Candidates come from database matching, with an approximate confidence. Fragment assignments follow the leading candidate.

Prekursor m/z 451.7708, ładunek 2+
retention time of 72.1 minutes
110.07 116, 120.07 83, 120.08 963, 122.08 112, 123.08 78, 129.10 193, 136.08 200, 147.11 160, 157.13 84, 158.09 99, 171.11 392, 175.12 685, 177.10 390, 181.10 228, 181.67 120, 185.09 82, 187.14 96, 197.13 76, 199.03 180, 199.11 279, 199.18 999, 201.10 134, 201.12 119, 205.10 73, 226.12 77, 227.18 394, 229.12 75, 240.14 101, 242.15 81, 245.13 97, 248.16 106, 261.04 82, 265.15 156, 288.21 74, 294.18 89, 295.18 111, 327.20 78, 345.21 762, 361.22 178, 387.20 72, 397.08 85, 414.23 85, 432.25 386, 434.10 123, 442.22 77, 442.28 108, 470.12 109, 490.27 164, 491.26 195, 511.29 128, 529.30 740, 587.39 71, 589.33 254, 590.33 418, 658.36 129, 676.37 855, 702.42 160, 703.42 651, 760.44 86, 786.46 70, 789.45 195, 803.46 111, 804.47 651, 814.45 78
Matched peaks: immonium F 120.08, y1-H2O 129.10, y1 147.11, int(PT-CO) 171.11, int(PT-H2O) 181.10, int(PS) 185.09, int(PT) 199.11, a2 199.18, b2 227.18, int(FP) 245.13, y2 248.16, y5++ 265.15, y3-H2O 327.20, y3 345.21, y4-H2O 414.23, y4 432.25, y5-H2O 511.29, y5 529.30, y6-H2O 658.36, y6 676.37, y7 789.45
Top hit: LLFPSPTK
P(correct): 99%
Mods: none
Calculated mass: 901.5273 Da
Intensity explained: 51%
Bond coverage: 7 of 7
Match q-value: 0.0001
Protein: Pyruvate carboxylase (pca, I6YEU0)
Protein's organism: Mycobacterium tuberculosis
Measured neutral mass: 901.527 Da

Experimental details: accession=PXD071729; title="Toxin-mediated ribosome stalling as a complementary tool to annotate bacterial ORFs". Material from Mycobacterium tuberculosis H37Rv was analysed. Proteins were subjected to digestion with trypsin. MS instrument: Orbitrap Eclipse.